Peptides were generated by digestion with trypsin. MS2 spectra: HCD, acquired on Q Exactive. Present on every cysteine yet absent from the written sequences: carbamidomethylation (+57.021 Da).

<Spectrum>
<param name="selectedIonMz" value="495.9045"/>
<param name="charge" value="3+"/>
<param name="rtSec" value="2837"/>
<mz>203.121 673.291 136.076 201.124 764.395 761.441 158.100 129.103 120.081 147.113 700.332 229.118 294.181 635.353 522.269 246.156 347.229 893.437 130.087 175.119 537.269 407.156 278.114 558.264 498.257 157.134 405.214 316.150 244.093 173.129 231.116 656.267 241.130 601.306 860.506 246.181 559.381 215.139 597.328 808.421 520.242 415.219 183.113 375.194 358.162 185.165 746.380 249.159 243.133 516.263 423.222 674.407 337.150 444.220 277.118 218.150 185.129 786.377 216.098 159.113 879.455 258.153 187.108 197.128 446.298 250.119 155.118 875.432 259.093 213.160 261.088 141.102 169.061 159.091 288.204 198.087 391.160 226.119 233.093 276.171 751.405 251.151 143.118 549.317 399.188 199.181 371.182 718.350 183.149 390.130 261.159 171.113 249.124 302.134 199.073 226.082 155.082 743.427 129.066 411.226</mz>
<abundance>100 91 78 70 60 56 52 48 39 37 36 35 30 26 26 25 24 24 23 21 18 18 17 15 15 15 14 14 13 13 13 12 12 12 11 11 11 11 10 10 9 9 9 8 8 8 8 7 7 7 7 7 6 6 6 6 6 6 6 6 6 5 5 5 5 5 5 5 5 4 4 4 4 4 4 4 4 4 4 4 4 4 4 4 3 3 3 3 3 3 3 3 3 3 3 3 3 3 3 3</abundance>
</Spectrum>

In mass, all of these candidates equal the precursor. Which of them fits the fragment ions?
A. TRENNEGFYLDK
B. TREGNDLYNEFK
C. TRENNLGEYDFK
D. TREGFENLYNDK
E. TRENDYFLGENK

Pick B, TREGNDLYNEFK. How many b and y ions match? 2 for A, 11 for B, 3 for C, 3 for D and 4 for E.

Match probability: 0.99
Peak labels: 120.081 F immonium, 129.103 y1-H2O, 130.087 y1-NH3, 136.076 Y immonium, 147.113 y1, 241.130 b2-NH3, 258.153 b2, 276.171 y2-H2O, 294.181 y2, 337.150 b6++, 391.160 NEF internal, 405.214 y3-H2O, 407.156 YNE internal, 423.222 y3, 444.220 b4, 520.242 y4-NH3, 537.269 y4, 558.264 b5, 656.267 b6-NH3, 673.291 b6, 700.332 y5, 786.377 b7